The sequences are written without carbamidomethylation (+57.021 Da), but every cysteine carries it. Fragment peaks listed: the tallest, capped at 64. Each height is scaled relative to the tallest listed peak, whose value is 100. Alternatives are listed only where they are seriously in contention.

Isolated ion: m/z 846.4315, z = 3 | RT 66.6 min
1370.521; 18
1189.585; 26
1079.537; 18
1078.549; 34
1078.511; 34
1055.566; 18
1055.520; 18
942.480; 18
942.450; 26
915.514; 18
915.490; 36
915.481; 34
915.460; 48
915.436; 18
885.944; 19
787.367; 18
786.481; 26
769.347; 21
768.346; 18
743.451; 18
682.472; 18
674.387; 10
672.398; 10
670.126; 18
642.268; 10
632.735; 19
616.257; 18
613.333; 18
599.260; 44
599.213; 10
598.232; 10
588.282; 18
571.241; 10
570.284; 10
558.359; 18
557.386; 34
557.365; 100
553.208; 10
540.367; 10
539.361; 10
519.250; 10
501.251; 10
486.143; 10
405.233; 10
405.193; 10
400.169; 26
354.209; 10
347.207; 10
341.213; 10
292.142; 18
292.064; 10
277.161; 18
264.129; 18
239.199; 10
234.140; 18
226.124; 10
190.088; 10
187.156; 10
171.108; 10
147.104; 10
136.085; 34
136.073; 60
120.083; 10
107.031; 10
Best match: TDDGNIAVVGILYQYGDADPLLSK [strong, 90%]
Modifications: none; Formula: C113H177N27O39; Intensity explained: 38%; Bond coverage: 9 of 23; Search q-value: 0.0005
Annotated peaks: 136.07 immonium Y, 234.14 y2, 486.14 b5-NH3, 539.36 y5-H2O, 557.37 y5, 558.36 y5 isotope, 598.23 b6-H2O, 599.21 b6-NH3, 616.26 b6, 672.40 y6, 743.45 y7, 768.35 b8-H2O, 769.35 b8-NH3, 915.48 y9, 942.45 b10, 1055.52 b11, 1078.55 y10, 1079.54 y10 isotope, 1189.59 y11-NH3

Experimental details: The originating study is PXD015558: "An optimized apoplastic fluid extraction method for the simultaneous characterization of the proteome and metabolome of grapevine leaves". Origin (species): Vitis vinifera. Recorded for this sample: material: leaf apoplastic fluid; extract: apoplastic proteins, methanol/ammonium acetate precipitated, in-gel trypsin digest. The protein sample was treated with trypsin for digestion. Tandem mass spectra were obtained on TripleTOF 6600.